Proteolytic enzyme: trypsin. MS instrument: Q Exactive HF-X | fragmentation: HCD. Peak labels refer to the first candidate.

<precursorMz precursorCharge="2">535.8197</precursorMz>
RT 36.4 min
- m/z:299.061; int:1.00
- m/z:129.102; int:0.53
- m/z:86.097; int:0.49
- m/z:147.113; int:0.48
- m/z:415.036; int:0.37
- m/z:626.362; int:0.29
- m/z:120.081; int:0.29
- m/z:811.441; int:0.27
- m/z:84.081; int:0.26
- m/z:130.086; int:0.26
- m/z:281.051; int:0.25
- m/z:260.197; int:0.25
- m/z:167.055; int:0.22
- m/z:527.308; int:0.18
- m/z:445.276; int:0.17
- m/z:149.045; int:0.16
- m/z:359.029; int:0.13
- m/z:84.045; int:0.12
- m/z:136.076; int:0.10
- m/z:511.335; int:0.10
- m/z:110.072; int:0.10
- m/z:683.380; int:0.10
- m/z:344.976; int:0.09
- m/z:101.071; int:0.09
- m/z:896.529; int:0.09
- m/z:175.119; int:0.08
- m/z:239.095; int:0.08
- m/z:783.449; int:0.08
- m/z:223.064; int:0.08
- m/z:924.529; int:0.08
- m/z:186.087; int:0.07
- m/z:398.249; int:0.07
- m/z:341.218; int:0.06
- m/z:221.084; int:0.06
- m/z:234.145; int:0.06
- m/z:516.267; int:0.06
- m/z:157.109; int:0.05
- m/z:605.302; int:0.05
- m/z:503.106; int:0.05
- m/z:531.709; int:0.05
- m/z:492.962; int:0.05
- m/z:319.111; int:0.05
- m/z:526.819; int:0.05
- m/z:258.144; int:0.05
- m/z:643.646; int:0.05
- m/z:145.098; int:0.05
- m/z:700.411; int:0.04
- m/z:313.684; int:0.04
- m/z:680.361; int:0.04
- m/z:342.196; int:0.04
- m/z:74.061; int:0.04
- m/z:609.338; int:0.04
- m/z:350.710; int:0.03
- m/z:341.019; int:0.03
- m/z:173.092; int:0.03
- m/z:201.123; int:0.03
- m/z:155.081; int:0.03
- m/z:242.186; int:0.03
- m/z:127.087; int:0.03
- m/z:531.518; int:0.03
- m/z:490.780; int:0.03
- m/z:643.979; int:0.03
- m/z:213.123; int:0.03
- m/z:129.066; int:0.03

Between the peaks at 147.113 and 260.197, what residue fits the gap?
Taking the difference yields 113.084, in agreement with leucine or isoleucine (L/I), residue mass 113.084.

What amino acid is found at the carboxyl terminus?
Lysine [K].

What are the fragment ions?
  147.113 y1 +K
  260.197 y2 +L
  445.276 y4 +GQ
  398.249 b4
  511.335 b5 +L
  626.362 b6 +D
  313.684 b6++
  683.380 b7 +G
  342.196 b7++
  811.441 b8 +Q
  924.529 b9 +L
  129.102 y1-H2O
  130.086 y1-NH3
  242.186 y2-H2O
  609.338 b6-NH3
  783.449 a8
  896.529 a9
  526.819 prec-H2O++
  527.308 prec-NH3++
  84.045 Q-NH3 immonium
  84.081 K-NH3 immonium
  86.097 L/I immonium
  101.071 Q immonium

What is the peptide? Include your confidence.
RGLALDGQLK (confidence 0.99)

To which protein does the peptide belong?
Beta-arrestin-2 (Arrb2, Q91YI4), residues 287 to 296.